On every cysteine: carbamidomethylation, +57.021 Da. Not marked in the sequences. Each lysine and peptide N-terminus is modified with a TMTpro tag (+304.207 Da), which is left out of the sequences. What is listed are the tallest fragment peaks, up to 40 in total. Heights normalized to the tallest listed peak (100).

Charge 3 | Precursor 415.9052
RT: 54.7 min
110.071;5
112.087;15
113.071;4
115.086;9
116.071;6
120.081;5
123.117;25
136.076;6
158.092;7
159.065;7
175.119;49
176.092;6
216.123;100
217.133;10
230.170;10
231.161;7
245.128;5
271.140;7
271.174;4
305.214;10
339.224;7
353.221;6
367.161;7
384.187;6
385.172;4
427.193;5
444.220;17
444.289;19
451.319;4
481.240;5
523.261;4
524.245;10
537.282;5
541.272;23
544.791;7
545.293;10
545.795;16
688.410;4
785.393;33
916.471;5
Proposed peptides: {"RPFPPGDR": 0.99}
Elemental formula: C50[13C]7H89N15[15N]2O14 | Matched intensity: 43% | Backbone bonds with an ion: 4 of 7 | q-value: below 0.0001 | Protein match: Actin-binding LIM protein 1 (ABLIM1, O14639) | Residues: 189-196 | Protein's organism: Homo sapiens | Neutral mass: 1244.694 Da
Fragment ions:
  175.119 y1
  444.220 y4
  541.272 y5
  271.140 y5^2
  785.393 y7
  231.161 b1^2
  353.221 b3^2
  158.092 y1-NH3
  427.193 y4-NH3
  523.261 y5-H2O
  524.245 y5-NH3
  271.174 b2-NH3^2
  688.410 b3-NH3
  367.161 int. PPGD
  112.087 imm R-NH3
  120.081 imm F
  305.214 intact tag

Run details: organism=Homo sapiens. Enzyme: trypsin. Precursors were fragmented using HCD; instrument: Orbitrap Exploris 480.